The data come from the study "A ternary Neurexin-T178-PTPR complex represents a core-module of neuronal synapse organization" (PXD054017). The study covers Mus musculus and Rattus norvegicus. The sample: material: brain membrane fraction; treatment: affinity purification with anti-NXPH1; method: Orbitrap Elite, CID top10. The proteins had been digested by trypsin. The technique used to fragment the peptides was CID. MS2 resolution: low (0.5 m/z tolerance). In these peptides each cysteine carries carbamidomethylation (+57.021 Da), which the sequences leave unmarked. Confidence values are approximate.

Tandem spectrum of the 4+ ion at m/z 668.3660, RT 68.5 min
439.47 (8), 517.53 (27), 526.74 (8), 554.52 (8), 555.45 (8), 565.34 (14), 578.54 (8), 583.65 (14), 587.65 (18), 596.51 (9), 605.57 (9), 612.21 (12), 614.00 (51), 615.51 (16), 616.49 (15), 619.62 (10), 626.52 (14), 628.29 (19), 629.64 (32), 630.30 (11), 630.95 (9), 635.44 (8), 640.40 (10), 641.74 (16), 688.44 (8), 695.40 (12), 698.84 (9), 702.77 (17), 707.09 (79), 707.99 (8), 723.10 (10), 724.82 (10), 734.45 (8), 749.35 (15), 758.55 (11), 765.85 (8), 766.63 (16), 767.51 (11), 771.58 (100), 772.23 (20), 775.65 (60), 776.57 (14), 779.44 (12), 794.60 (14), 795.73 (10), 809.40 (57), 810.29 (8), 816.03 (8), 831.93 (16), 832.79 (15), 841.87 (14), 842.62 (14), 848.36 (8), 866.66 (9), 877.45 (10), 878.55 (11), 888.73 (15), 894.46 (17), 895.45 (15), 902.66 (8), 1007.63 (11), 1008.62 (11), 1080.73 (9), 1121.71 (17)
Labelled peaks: 555.45 y14+++ | 578.54 y10++ | 587.65 y5 | 614.00 y11++ | 629.64 b11++ | 695.40 b6 | 707.09 y12++ | 723.10 b12++ | 758.55 b13++ | 771.58 b20+++ | 775.65 y13++ | 809.40 b21+++ | 877.45 b8-H2O | 888.73 y15++ | 1121.71 b10
Proposed peptides:
1) (-17.03)-QPDKENVTLLHWAAINNRIDLVK	99%
Modifications: cyclisation to pyroglutamate on the N-terminus | Elemental formula: C120H192N34O35 | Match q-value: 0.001